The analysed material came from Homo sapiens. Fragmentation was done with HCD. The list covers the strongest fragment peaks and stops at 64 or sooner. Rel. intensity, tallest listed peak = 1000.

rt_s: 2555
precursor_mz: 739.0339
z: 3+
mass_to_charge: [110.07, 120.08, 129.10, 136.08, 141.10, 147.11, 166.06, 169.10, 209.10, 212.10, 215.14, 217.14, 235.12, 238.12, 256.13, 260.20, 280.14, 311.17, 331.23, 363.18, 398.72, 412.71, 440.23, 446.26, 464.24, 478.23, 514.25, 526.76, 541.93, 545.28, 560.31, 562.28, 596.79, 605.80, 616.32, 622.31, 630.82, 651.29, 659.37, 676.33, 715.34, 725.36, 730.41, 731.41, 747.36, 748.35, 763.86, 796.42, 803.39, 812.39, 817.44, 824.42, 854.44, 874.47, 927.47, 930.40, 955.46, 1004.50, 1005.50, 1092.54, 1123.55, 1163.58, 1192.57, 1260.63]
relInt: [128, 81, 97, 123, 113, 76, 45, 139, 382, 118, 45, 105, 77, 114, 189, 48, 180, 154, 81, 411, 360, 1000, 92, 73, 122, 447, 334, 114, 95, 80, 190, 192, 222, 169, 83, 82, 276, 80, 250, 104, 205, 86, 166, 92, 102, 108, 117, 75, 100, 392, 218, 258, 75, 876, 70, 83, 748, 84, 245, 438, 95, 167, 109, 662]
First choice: AHAPHPNVMPASMGSAVNDALK
Probability: 99%
Modified residues: none
Theoretical neutral mass: 2214.0674 Da
Precursor error: +5.6 ppm
Bond coverage: 18 of 21
Protein match: Homeobox protein Meis2 (MEIS2, O14770)
Species: Homo sapiens
Neutral mass: 2214.080 Da
Assigned peaks:
- immonium H, 110.07
- y1-H2O, 129.10
- int(AP-CO), 141.10
- y1, 147.11
- int(AP), 169.10
- b2, 209.10
- int(PN), 212.10
- int(PH), 235.12
- int(PAS-H2O), 238.12
- int(PAS), 256.13
- y2, 260.20
- b3, 280.14
- int(PNV), 311.17
- y3, 331.23
- b7++, 363.18
- b8++, 412.71
- y4, 446.26
- b9++, 478.23
- b5, 514.25
- b10++, 526.76
- int(PHPNV), 545.28
- y5, 560.31
- b11++, 562.28
- b12-H2O++, 596.79
- b12++, 605.80
- y13-NH3++, 622.31
- y13++, 630.82
- y6, 659.37
- int(PHPNVM), 676.33
- y7, 730.41
- a8, 796.42
- y8, 817.44
- b8, 824.42
- y9, 874.47
- a9, 927.47
- b9, 955.46
- y10, 1005.50
- y11, 1092.54
- b11, 1123.55
- y12, 1163.58
- b12-H2O, 1192.57
- y13, 1260.63